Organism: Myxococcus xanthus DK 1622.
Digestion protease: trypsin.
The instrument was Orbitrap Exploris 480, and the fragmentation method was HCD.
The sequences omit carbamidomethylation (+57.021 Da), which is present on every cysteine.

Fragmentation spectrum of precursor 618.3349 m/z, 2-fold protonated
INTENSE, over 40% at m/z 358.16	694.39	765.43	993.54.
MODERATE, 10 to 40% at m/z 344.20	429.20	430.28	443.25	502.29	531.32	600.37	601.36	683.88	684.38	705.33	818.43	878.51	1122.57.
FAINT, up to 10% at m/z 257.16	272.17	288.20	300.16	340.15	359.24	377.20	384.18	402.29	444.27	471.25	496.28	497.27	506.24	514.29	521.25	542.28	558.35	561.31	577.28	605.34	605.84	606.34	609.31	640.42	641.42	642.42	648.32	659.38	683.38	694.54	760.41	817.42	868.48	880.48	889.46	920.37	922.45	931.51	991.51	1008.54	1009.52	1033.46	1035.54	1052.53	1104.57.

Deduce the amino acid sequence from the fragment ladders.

Charge 2+ and m/z 618.3349 put the neutral mass of the precursor at 1234.655 Da.

y ladder from the C-terminus, baseline water + proton = 19.018:
y2 288.20: +269.18 = a gap (could be L/I + R, in either order)
y3 359.24: +71.04 = A
y4 430.28: +71.04 = A
y5 531.32: +101.04 = T
y6 694.39: +163.07 = Y
y7 765.43: +71.04 = A
y8 878.51: +113.08 = L/I
y9 993.54: +115.03 = D
y10 1122.57: +129.03 = E
The gap from the last y ion to the whole peptide (MH+) is 113.09, which corresponds to L/I

We read the b series from the N-terminus, starting from a proton (1.007):
b? 358.16: +357.15 = residues not identified by this step
b? 471.25: +113.09 = L/I
b? 542.28: +71.03 = A
b? 705.33: +163.05 = Y

That gives LEDLAYTAA[269.18 Da]; these steps do not settle the rest. Mass does not tell L from I, so L stands for either.

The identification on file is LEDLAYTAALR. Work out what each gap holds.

The gap of 269.18 is LR, calculated 269.185.
Peptide mass: 1234.656 Da (calculated).

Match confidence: 99%
Peak assignments: 257.16 (y5-18^2); 288.20 (y2); 300.16 (int. DLA); 340.15 (b3-18); 358.16 (b3); 359.24 (y3); 429.20 (int. EDLA); 430.28 (y4); 443.25 (a4); 471.25 (b4); 497.27 (y9^2); 514.29 (y5-17); 531.32 (y5); 542.28 (b5); 694.39 (y6); 705.33 (b6); 765.43 (y7); 878.51 (y8); 993.54 (y9); 1104.57 (y10-18); 1122.57 (y10)